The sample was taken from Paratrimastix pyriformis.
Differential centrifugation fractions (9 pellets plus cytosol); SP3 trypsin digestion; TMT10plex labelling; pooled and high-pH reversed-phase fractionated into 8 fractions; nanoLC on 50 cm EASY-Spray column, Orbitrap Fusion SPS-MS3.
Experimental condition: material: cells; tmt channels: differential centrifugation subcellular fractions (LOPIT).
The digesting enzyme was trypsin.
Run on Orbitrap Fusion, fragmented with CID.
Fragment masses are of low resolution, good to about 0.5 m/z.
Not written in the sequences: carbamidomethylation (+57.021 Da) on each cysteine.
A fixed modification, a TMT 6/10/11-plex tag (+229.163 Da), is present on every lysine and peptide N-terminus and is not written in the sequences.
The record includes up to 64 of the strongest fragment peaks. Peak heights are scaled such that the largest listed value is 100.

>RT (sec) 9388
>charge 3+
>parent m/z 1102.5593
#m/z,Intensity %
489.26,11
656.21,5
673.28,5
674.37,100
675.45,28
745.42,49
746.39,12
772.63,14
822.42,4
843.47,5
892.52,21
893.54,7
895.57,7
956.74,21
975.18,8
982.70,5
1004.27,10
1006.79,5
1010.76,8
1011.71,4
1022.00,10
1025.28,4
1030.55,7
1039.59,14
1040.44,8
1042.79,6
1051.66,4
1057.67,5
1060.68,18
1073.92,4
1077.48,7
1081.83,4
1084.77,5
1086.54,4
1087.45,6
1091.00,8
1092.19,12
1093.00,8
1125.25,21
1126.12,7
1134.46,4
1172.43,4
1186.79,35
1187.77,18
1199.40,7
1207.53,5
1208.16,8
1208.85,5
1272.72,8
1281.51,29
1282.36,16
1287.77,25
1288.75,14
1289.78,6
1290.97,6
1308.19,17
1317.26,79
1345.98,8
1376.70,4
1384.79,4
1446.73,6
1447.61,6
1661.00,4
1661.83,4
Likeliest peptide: STAPSVALTETPFEDADGTFFFAPGGSK, probability 99%
Molecular formula: C145[13C]8H227N31[15N]2O48
Matched intensity: 63%
Backbone bonds with an ion: 12 of 27
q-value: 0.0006
Source protein: Protein kinase domain-containing protein (PAPYR_3633, A0ABQ8UM37)
Matched peaks:
- 489.26: b3
- 674.37: y5
- 675.45: y5 M+1
- 745.42: y6
- 746.39: y6 M+1
- 772.63: b6
- 843.47: b7
- 892.52: y7
- 893.54: y7 M+1
- 956.74: b8
- 1039.59: y8
- 1040.44: y8 M+1
- 1057.67: b9
- 1060.68: y18²⁺ or b19²⁺
- 1125.25: y19²⁺ or b20-H2O²⁺
- 1186.79: y9 or b10
- 1281.51: b22²⁺
- 1287.77: y10 or b11
- 1317.26: y23²⁺
- 1384.79: b12
- 1661.00: b14
- 1661.83: b14 M+1